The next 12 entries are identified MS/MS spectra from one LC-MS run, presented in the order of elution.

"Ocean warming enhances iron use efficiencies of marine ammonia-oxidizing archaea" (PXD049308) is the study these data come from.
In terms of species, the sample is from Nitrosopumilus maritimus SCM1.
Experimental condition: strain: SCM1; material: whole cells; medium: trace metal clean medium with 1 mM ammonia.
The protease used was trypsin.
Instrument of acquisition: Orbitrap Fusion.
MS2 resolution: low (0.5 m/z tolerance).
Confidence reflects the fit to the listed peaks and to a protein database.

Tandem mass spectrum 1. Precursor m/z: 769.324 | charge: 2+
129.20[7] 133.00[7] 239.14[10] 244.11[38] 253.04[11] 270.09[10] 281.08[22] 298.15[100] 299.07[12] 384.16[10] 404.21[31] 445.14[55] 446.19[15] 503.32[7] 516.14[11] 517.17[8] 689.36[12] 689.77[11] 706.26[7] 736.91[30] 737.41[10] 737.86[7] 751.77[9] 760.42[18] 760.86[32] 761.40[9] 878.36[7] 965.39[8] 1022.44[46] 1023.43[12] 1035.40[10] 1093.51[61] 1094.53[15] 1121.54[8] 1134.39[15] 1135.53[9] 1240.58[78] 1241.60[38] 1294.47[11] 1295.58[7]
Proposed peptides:
#1 C[Carbamidomethyl]HFAGSC[Carbamidomethyl]SQVC[Carbamidomethyl]PK	near certain, 99%
Marked peaks: y1-H2O (129.20), a1 (133.00), y2 (244.11), a2 (270.09), b2-NH3 (281.08), b2 (298.15), y3 (404.21), b3 (445.14), b3 isotope (446.19), y4 (503.32), b4 (516.14), y12++ (689.36), precursor-H2O++ (760.42), y7 (878.36), y8 (965.39), y9 (1022.44), y9 isotope (1023.43), b9 (1035.40), y10 (1093.51), y10 isotope (1094.53), b10 (1134.39), b10 isotope (1135.53), y11 (1240.58), y11 isotope (1241.60), b11 (1294.47), b11 isotope (1295.58)

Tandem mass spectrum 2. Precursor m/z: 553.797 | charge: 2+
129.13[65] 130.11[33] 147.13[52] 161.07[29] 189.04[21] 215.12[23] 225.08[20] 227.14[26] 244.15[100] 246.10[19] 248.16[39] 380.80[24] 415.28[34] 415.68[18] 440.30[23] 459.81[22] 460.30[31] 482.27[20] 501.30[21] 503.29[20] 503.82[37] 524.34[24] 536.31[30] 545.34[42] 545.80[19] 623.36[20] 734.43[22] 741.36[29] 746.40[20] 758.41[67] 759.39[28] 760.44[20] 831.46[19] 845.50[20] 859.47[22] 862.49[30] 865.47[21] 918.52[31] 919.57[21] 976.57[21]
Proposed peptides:
#1 TSSAHVYITK	near certain, 99%
Marked peaks: y1-H2O (129.13), y1 (147.13), a2 (161.07), b2 (189.04), y2 or a3 (248.16), y6++ (380.80), y8++ (459.81), y9++ (503.29), y4 (524.34), y5 (623.36), b7 (746.40), y6 (760.44), y7 (831.46), b8 (859.47), y8 (918.52), y8 isotope (919.57)

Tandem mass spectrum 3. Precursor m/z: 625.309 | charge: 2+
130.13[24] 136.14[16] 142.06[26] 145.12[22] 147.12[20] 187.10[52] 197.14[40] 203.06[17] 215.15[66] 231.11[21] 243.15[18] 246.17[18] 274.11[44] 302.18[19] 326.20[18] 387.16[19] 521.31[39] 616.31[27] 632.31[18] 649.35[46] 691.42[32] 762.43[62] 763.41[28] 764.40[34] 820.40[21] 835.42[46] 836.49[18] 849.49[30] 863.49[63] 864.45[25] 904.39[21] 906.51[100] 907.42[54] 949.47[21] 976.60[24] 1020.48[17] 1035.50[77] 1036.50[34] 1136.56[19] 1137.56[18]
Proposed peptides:
#1 LTEGSIQDC[Carbamidomethyl]VK	near certain, 99%
Marked peaks: y1-NH3 (130.13), y1 (147.12), a2 (187.10), b2-H2O (197.14), b2 (215.15), y2 (246.17), b3-H2O (326.20), y4 (521.31), precursor-H2O++ (616.31), y5-NH3 (632.31), y5 (649.35), y6 (762.43), y6 isotope (763.41), y7 (849.49), y8 (906.51), y8 isotope (907.42), y9 (1035.50), y9 isotope (1036.50), y10 (1136.56)

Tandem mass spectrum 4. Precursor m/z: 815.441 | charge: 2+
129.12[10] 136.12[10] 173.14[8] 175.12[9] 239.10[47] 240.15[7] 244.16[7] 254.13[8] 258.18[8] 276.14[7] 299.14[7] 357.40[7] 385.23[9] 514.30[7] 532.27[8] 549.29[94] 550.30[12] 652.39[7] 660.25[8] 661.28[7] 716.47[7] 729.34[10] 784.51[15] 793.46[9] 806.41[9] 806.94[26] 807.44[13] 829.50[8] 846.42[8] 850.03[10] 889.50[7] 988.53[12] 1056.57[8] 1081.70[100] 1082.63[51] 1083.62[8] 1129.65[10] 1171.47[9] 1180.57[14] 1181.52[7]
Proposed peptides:
#1 NRYDPTVPLLTGQR	very likely, 90%
Marked peaks: immonium Y (136.12), y1 (175.12), b2-NH3 (254.13), b4-NH3 (532.27), b4 (549.29), b4 isotope (550.30), b6-H2O (729.34), y7 (784.51), precursor-H2O++ (806.41), b7-NH3 (829.50), b7 (846.42), b9 (1056.57), y10 (1081.70), y10 isotope (1082.63)

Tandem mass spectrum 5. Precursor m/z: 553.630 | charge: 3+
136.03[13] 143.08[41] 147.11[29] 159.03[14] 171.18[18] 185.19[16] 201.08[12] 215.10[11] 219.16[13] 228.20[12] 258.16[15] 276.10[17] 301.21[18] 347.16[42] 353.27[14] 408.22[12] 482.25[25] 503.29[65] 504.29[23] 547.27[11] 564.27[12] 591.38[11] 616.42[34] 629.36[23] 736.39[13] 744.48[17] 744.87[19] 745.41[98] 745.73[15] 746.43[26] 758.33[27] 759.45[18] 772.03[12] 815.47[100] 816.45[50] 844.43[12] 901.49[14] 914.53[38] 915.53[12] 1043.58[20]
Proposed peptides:
#1 LRPDFEGVELGVAEK	near certain, 99%
Marked peaks: y1 (147.11), y2-H2O (258.16), y2 (276.10), y3 (347.16), b7++ (408.22), b4 (482.25), y5 (503.29), y5 isotope (504.29), y6 (616.42), b5 (629.36), y7 (745.41), b6 (758.33), b7 (815.47), b7 isotope (816.45), y8 (844.43), y9 (901.49), b8 (914.53), b8 isotope (915.53), b9 (1043.58)

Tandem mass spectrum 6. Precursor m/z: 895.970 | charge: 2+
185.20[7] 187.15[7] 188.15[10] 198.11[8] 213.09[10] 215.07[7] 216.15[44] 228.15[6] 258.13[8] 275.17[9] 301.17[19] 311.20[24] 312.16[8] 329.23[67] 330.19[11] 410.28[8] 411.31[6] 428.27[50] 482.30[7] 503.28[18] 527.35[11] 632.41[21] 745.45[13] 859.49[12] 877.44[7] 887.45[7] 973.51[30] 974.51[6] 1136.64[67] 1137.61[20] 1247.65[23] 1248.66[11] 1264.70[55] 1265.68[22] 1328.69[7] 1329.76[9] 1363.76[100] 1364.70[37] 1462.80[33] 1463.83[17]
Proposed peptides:
#1 NTLVVQYNNIEDLQK	near certain, 99%
Marked peaks: a2 (188.15), b2-H2O (198.11), b2 (216.15), y2-NH3 (258.13), y2 (275.17), a3 (301.17), b3-H2O (311.20), b3 (329.23), b4-H2O (410.28), b4 (428.27), y4 (503.28), b5 (527.35), y5 (632.41), y6 (745.45), y7 (859.49), y8 (973.51), y8 isotope (974.51), y9 (1136.64), y9 isotope (1137.61), y10-NH3 (1247.65), y10-NH3 isotope (1248.66), y10 (1264.70), y10 isotope (1265.68), y11 (1363.76), y11 isotope (1364.70), y12 (1462.80), y12 isotope (1463.83)

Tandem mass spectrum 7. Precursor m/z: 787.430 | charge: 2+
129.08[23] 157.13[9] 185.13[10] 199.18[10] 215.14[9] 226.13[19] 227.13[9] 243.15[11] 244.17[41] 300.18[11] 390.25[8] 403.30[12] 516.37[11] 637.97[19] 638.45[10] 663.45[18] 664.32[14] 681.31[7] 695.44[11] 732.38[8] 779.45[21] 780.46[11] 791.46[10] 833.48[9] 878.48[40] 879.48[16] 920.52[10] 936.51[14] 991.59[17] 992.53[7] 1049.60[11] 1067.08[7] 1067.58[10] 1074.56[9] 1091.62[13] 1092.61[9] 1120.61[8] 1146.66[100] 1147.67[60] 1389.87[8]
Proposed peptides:
#1 AIDKPLGYAINWGR	very likely, 90%
Marked peaks: a2 or y1-H2O (157.13), b2 (185.13), y2-NH3 (215.14), b3 (300.18), y11++ (637.97), b6 (638.45), b7 (695.44), y7 (879.48), y8 (936.51), y9 (1049.60), y10 (1146.66), y10 isotope (1147.67), y12 (1389.87)

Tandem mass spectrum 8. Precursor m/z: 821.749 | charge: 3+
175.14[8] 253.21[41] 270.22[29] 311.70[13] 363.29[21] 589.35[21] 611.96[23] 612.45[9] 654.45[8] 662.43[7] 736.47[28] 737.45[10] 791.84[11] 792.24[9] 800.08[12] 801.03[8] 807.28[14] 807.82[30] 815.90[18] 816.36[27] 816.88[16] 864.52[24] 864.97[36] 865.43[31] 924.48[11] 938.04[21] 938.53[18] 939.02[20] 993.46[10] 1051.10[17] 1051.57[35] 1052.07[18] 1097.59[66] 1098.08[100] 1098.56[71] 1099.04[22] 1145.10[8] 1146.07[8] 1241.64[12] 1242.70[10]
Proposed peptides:
#1 IRPVRPTC[Carbamidomethyl]IETFQEFPEMGR	near certain, 99%
Marked peaks: y1 (175.14), b2-NH3 (253.21), b2 (270.22), b5++ (311.70), y3 (363.29), y5 (589.35), b10++ (611.96), b11++ (662.43), y6 (736.47), y6 isotope (737.45), b13++ (800.08), precursor-H2O+++ (815.90), b14++ (864.52), y7 (865.43), b15++ (938.04), y8 (993.46), b17++ (1051.10), y18++ (1097.59), b19++ (1145.10), y10 (1241.64), y10 isotope (1242.70)

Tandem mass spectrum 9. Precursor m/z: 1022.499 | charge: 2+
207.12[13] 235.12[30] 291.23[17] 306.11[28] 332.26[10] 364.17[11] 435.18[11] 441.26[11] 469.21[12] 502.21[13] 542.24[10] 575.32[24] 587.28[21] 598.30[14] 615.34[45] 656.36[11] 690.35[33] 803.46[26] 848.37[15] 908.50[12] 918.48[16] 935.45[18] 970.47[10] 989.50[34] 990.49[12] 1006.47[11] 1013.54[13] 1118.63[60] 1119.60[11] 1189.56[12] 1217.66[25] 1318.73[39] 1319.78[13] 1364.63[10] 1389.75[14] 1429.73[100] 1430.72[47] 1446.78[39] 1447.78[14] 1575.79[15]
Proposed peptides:
#1 KEDEIPEWVTDEIQNAK	very likely, 90%
#2 AYAYEGATVEWIDGNIGSK	long shot, 5%
Marked peaks for the first candidate: y3 (332.26), b4 (502.21), a5 (587.28), b5-NH3 (598.30), b5 (615.34), y8 (918.48), precursor-H2O++ (1013.54), y12 (1429.73), y12 isotope (1430.72)

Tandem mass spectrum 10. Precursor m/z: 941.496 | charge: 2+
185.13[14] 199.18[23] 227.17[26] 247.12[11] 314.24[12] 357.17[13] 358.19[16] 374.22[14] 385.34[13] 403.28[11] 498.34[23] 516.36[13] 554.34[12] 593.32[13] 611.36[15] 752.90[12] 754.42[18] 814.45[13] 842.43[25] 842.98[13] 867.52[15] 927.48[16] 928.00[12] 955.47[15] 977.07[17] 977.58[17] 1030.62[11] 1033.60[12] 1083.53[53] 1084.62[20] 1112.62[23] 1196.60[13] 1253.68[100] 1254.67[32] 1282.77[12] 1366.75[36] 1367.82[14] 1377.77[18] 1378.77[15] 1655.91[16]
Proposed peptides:
#1 IISTTIGISEIYDDSVR	near certain, 99%
Marked peaks: a2 (199.18), b2 (227.17), b3 (314.24), b5-H2O (498.34), b5 (516.36), b6-H2O (611.36), y6 (754.42), y7 (867.52), y9 (1083.53), y9 isotope (1084.62), y10 (1196.60), y11 (1253.68), y11 isotope (1254.67), y12 (1366.75), y12 isotope (1367.82), y15 (1655.91)

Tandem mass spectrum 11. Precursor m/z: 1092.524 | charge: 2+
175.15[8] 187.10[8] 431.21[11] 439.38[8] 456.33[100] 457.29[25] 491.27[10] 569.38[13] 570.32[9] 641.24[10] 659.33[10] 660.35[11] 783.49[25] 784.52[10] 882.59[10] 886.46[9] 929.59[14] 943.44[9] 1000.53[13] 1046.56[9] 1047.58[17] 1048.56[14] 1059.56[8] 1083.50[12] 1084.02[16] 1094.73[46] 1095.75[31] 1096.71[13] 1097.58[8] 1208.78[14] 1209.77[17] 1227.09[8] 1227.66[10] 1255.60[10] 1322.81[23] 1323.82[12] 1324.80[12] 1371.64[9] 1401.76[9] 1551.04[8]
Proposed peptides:
#1 LWAC[Carbamidomethyl]DHWNTAPDILC[Carbamidomethyl]LAK	very likely, 90%
Marked peaks: y4 (491.27), b6 (783.49), b6 isotope (784.52), y8 (929.59), y9 (1000.53), b8 (1083.50), b10 (1255.60), y12 (1401.76)

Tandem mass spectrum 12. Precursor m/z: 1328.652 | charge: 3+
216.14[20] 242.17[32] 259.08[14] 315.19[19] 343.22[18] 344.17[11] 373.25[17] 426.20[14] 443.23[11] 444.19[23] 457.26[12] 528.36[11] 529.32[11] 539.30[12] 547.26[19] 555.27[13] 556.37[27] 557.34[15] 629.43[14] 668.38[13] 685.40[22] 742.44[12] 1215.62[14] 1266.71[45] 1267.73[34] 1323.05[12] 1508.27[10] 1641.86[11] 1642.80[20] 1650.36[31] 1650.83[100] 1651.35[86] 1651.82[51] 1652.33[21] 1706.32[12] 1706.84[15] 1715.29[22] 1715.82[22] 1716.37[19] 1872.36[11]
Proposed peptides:
#1 IQTNVEPSTGSQLFESEEHDIAFSAPAGWLLQQPEK	very likely, 90%
Marked peaks: b2 (242.17), y2-NH3 (259.08), a3 or y5++ (315.19), b3 (343.22), y3 (373.25), b4 (457.26), a5 (528.36), b5-NH3 (539.30), b5 (556.37), y5 (629.43), b6-NH3 (668.38), b6 (685.40), y6 (742.44), y11 (1266.71), y11 isotope (1267.73), precursor-H2O+++ (1323.05), y15 (1642.80), y30++ (1650.36), y31++ (1715.29), y34++ (1872.36)